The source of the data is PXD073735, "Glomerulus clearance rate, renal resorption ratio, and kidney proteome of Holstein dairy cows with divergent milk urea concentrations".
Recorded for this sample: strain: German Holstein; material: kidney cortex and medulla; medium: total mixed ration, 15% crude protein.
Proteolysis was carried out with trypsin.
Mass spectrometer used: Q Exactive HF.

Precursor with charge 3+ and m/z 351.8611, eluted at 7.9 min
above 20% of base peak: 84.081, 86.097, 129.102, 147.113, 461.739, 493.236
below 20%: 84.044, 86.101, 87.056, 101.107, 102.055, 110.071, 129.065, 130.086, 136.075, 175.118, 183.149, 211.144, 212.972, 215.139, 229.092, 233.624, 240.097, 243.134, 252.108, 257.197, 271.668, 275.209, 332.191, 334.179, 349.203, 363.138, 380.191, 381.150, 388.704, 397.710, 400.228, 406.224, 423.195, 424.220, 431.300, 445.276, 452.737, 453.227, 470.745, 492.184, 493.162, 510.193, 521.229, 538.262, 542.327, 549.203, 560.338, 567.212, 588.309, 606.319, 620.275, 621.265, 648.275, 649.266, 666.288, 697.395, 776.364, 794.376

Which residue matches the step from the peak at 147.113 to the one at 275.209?
A residue mass of 128.095, that of lysine (K), matches the observed gap of 128.096.

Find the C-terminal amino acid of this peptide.
That is lysine (K).

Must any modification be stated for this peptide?
No modifications to list.

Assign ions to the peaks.
147.11 (y1 +K), 275.21 (y2 +K), 431.30 (y4 +GV), 560.34 (y5 +E), 697.40 (y6 +H), 349.20 (y6++), 406.22 (y7++ +N), 470.75 (y8++ +E), 243.13 (b2 +IE), 129.10 (y1-H2O), 130.09 (y1-NH3), 257.20 (y2-H2O), 542.33 (y5-H2O), 271.67 (y5-H2O++), 397.71 (y7-NH3++), 461.74 (y8-H2O++), 215.14 (a2), 252.11 (int. NH), 363.14 (int. ENH-H2O), 381.15 (int. ENH), 423.20 (int. HEGV), 510.19 (int. ENHE), 84.04 (E-H2O immonium), 84.08 (K-NH3 immonium), 86.10 (L/I immonium), 87.06 (N immonium), 101.11 (K immonium), 102.06 (E immonium), 110.07 (H immonium)

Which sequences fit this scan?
{"IENHEGVKK": "99%"}

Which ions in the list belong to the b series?
b2.

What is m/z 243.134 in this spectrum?
The identity of the m/z 243.134 peak is b2: the first 2 residues (IE), charge 1+.